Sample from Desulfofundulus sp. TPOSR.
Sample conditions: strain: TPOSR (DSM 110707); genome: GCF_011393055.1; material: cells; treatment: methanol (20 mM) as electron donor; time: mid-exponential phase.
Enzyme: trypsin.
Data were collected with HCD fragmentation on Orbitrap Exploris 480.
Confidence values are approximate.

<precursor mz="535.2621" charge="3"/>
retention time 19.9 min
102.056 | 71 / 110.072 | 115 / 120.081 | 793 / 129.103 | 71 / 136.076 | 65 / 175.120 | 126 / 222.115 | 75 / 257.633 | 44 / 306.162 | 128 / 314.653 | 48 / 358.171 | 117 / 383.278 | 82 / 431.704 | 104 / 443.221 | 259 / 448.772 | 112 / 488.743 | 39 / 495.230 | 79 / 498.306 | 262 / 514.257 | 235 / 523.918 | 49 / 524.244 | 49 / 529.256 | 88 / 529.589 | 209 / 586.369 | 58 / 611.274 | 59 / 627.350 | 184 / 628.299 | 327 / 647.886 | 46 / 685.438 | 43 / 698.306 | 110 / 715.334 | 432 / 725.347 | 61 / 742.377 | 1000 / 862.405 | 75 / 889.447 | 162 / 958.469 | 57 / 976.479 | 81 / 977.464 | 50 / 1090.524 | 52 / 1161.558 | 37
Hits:
1. RLLDEDFSNAHMR (confidence 99%)
Mods: none
Calculated mass: 1602.7573 Da
Intensity explained: 90%
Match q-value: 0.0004
Protein: Ribonucleoside-triphosphate reductase class III catalytic subunit (SAMN02745219_00654, A0A1M6CET6)
Residues: 142-154
Observed mass: 1602.764 Da
Residues whose order the peaks leave open: R1-L3
What each peak is:
| m/z | ion |
|---|---|
| 102.056 | Imm-E |
| 110.072 | Imm-H |
| 120.081 | Imm-F |
| 175.120 | y1 |
| 222.115 | y3(2+) |
| 257.633 | y4(2+) |
| 306.162 | y2 |
| 314.653 | y5(2+) |
| 358.171 | y6(2+) |
| 383.278 | b3 |
| 431.704 | y7(2+) |
| 443.221 | y3 |
| 488.743 | b8(2+) |
| 498.306 | b4 |
| 514.257 | y4 |
| 529.256 | parent-H2O(3+) |
| 529.589 | parent-NH3(3+) |
| 611.274 | y5-NH3 |
| 627.350 | b5 |
| 628.299 | y5 |
| 698.306 | y6-NH3 |
| 715.334 | y6 |
| 725.347 | b6-NH3 |
| 742.377 | b6 |
| 862.405 | y7 |
| 889.447 | b7 |
| 958.469 | b8-H2O |
| 976.479 | b8 |
| 1090.524 | b9 |
| 1161.558 | b10 |